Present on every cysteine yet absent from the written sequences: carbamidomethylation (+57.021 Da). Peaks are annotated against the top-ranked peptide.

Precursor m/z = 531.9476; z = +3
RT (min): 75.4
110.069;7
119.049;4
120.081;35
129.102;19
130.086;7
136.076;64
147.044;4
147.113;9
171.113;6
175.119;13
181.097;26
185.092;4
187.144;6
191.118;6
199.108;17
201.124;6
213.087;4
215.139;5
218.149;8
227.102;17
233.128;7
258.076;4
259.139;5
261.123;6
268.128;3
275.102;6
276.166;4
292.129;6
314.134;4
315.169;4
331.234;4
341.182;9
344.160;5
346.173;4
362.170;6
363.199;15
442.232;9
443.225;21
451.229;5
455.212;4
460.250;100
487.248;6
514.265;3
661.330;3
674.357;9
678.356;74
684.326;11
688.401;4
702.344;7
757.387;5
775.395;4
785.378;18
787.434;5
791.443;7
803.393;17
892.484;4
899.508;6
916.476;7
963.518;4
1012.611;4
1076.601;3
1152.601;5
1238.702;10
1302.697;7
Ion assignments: 120.08 is imm. F | 136.08 is imm. Y | 171.11 is a(2)+ | 175.12 is y(1)+ | 181.10 is b(2)-H2O+ | 185.09 is internal-PS | 187.14 is internal-TI-CO | 199.11 is b(2)+ | 213.09 is internal-PD | 215.14 is internal-TI | 233.13 is internal-PY-CO | 259.14 is y(2)-NH3+ | 261.12 is internal-PY | 276.17 is y(2)+ | 314.13 is b(3)+ | 341.18 is internal-PDK | 344.16 is internal-PYT-H2O | 346.17 is y(3)-NH3+ | 362.17 is internal-PYT | 363.20 is y(3)+ | 442.23 is b(4)+ | 443.23 is y(4)-NH3+ | 460.25 is y(4)+ | 514.27 is y(5)-NH3+ | 661.33 is y(6)-NH3+ | 678.36 is y(6)+ | 702.34 is b(6)+ | 775.40 is a(7)+ | 785.38 is b(7)-H2O+ | 791.44 is y(7)+ | 803.39 is b(7)+ | 892.48 is y(8)+ | 916.48 is b(8)+ | 1152.60 is y(10)+
Possible sequences:
#1 TPDKPYTIFAPSTR | secure
Mods: none | Molecular formula: C73H112N18O22 | Precursor mass error: +0.7 ppm | Cleavages seen: 10 of 13 | Order taken from the database: T1-P2, P5-Y6, F9-A10

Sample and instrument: Taxon: Schistosoma mansoni. Sample conditions: material: male posterior third (back end); time: adult, 45 days after mouse infection; sex: male. Enzyme used for proteolysis: trypsin.